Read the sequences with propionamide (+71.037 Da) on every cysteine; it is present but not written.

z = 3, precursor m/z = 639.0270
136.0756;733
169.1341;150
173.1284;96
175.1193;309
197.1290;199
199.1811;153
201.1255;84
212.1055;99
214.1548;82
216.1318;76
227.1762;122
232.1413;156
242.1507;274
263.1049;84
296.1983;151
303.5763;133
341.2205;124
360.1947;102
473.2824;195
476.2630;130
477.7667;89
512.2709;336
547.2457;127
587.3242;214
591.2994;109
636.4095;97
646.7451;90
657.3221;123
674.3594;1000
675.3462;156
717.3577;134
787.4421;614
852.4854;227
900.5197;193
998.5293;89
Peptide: QLVPVVTDYLLSNLQGR
Confidence: secure, 99%
Modifications: none | Precursor error: +0.9 ppm | Cleavages seen: 12 of 16 | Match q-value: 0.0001 | Observed mass: 1914.059 Da
Assigned peaks: imm. Y (136.0756), int VP-CO (169.1341), int VT-CO (173.1284), y1 (175.1193), int VP (197.1290), int LL-CO (199.1811), int VT (201.1255), a2 (214.1548), int LL (227.1762), y2 (232.1413), b2 (242.1507), int VPV (296.1983), b3 (341.2205), y3 (360.1947), y4 (473.2824), int PVVTD (512.2709), y5 (587.3242), b6 (636.4095), y6 (674.3594), y7 (787.4421), b8 (852.4854), y8 (900.5197), b9-NH3 (998.5293)

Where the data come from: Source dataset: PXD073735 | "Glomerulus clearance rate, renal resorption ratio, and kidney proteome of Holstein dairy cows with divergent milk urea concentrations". Sample origin: Bos taurus. Sample details: strain: German Holstein; material: kidney cortex and medulla; medium: total mixed ration, 15% crude protein. Enzyme: trypsin. The peptides were measured on Q Exactive HF.